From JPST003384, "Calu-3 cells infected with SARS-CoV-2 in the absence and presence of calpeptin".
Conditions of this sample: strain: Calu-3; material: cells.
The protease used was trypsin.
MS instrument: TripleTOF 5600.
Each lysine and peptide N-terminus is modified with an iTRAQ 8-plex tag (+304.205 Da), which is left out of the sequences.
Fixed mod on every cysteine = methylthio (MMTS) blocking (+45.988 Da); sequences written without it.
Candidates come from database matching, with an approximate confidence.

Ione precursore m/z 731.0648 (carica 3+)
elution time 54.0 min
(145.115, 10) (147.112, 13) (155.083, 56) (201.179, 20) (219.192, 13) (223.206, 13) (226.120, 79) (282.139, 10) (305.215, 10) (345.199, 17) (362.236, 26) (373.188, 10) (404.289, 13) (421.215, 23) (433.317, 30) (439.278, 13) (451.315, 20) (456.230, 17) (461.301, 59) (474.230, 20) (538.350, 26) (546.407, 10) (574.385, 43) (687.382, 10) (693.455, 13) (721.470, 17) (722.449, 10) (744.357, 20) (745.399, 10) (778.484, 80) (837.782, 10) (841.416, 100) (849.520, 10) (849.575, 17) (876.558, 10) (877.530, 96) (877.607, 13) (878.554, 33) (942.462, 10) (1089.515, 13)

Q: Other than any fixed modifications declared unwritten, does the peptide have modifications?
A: Nope.

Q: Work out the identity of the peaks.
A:
841.416,y5
877.530,b6
778.484,b5
461.301,b2
574.385,b3
362.236,b1
538.350,y2
421.215,y5++
474.230,internal PGAFT
744.357,y4
451.315,y1
373.188,internal PGAF
942.462,y6

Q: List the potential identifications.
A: GVLFGVPGAFTPGCSK [99%]

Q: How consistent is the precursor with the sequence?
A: Error -3.0 ppm vs. calculated m/z 731.0670.